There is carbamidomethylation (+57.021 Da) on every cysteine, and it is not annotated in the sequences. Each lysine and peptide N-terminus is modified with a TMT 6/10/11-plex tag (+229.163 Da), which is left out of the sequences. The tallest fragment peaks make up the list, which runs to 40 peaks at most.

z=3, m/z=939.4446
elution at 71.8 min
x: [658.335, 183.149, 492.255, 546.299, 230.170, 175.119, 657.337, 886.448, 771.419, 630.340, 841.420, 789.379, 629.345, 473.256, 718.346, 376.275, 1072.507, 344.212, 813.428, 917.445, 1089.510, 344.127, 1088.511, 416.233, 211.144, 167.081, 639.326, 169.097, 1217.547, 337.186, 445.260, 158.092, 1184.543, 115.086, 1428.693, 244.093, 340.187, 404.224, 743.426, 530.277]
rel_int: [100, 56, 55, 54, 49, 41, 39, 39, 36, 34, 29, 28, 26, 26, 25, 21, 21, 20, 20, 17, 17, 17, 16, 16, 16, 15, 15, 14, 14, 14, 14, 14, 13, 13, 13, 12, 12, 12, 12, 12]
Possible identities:
* NEGQLN[+0.9840]GETN[+0.9840]TPIEGNQAGDAAASAR [0.85]
* NEGQLN[+0.9840]GETNTPIEGNQAGDAAASAR at M+1 [0.15]
The 1 Da shift has two readings: isotope or deamidation.
PTMs: deamidation on N6 and deamidation on N10
Formula: C110[13C]4H183N34[15N]O48
Mass error: +2.1 ppm
Matched intensity: 68%
Backbone bonds with an ion: 15 of 25
Protein: Protein SON (SON, P18583)
Position in protein: 29-54
Taxon: Homo sapiens
Residues whose order the peaks leave open: G7-E8, T9-I13, G15-N16, G19-D20, A23-A25
Annotation (top candidate): y1 175.119 | y4 404.224 | y6 546.299 | y8 718.346 | y9 789.379 | y10 917.445 | y12 1088.511 | y13 1217.547 | b1 344.212 | b2 473.256 | b3 530.277 | b4 658.335 | b5 771.419 | b6 886.448 | b8 1072.507 | y1-NH3 158.092 | a2 445.260 | a4 630.340 | a5 743.426 | int(PI-CO) 183.149 | int(PI) 211.144 | int(AGD) 244.093 | int(PIE) 340.187 | tag ion 230.170 | y12 13C 1089.510

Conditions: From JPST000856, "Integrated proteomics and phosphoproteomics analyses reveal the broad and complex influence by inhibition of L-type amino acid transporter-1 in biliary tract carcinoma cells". The sample originates from Homo sapiens. Recorded for this sample: strain: KKU-213; material: biliary tract cancer cells; extract: whole proteome. The protease here was trypsin. Instrument = Q Exactive.